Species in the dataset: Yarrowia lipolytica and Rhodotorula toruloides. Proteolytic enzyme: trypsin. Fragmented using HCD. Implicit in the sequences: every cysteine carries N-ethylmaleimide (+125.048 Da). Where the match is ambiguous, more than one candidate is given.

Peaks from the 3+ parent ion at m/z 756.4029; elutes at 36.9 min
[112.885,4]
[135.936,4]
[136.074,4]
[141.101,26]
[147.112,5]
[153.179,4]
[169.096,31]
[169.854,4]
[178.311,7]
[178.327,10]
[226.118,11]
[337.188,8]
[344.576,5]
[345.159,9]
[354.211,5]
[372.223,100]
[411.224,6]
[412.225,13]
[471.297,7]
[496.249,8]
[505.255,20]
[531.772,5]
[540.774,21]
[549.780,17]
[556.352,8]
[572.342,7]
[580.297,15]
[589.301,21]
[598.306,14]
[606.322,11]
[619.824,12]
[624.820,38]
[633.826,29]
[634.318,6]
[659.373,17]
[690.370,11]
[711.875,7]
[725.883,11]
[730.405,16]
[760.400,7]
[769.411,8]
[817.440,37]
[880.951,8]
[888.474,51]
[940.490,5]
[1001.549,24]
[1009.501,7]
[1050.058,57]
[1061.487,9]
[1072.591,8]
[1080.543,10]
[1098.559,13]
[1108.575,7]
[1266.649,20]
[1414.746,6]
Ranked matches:
1. PAPAARPTASTSSAIASASTVPQK (confident, 99%)
Precursor mass error: -2.1 ppm
Explained intensity: 69%
Backbone bonds with an ion: 13 of 23
Source protein: BY PROTMAP: gi|472586307|gb|EMS23835.1| RNA exonuclease 1 [Rhodosporidium toruloides NP11] gi|647397606|emb|CDR40775.1| RHTO0S05e07140g1_1 [Rhodosporidium toruloides] (FGENESH: predicted gene_12.153, A0A0K3CN62)
Residues: 31-54
Matched peaks: 141.101 is a2, 147.112 is y1, 169.096 is b2, 226.118 is int. PQ, 337.188 is b4, 354.211 is y3-H2O, 372.223 is y3, 471.297 is y4, 572.342 is y5, 589.301 is b13-H2O++, 598.306 is b13++, 624.820 is b14-H2O++, 633.826 is b14++, 659.373 is y6, 690.370 is b15++, 725.883 is b16++, 730.405 is y7, 760.400 is b17-H2O++, 769.411 is b17++, 817.440 is y8, 888.474 is y9, 1001.549 is y10, 1050.058 is y22++, 1072.591 is y11, 1108.575 is b12, 1266.649 is b14